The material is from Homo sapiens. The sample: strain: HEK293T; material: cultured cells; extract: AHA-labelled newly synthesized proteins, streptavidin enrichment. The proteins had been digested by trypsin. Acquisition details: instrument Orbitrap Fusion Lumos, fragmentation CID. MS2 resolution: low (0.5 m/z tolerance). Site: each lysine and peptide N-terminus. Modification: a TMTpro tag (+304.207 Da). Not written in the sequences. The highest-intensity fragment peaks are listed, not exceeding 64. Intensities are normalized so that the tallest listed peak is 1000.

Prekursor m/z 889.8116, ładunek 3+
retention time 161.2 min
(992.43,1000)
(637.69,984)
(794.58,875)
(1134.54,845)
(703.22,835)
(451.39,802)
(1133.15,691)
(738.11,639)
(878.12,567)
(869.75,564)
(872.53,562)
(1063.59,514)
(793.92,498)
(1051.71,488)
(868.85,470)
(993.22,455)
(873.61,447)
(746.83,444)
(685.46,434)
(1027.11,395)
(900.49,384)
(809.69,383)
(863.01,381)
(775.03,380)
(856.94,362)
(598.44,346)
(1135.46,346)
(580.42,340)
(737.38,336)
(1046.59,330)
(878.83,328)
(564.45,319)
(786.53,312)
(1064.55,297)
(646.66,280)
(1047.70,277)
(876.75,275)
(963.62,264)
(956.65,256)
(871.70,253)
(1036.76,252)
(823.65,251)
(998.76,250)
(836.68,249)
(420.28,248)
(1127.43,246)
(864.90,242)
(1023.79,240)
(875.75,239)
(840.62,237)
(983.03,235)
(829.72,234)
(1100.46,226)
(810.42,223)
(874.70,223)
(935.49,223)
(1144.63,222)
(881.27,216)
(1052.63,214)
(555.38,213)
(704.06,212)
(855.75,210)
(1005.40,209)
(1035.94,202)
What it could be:
1. YLDLFTSFISLYNTSM[+15.9949]K (99%)
Formula: C112[13C]14H193N21[15N]4O35S | Share of listed intensity explained: 30% | Backbone bonds with an ion: 11 of 16 | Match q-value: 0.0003 | From protein: ER lumen protein-retaining receptor 2 (KDELR2, P33947) | Location: 48-64 | Organism: Homo sapiens | Precursor neutral mass: 2666.413 Da | Order taken from the database: Y1-F5, T6-S7
Labelled peaks:
b14^2	992.43
b9^2	703.22
y1	451.39
y6	1063.59
b10^2	746.83
y3	685.46
y5	900.49
y12^2	856.94
y2	598.44
y2-H2O	580.42
y4	786.53
y6 13C	1064.55
b8^2	646.66
b5	956.65
b12-H2O^2	875.75
b14-H2O^2	983.03
b7	1144.63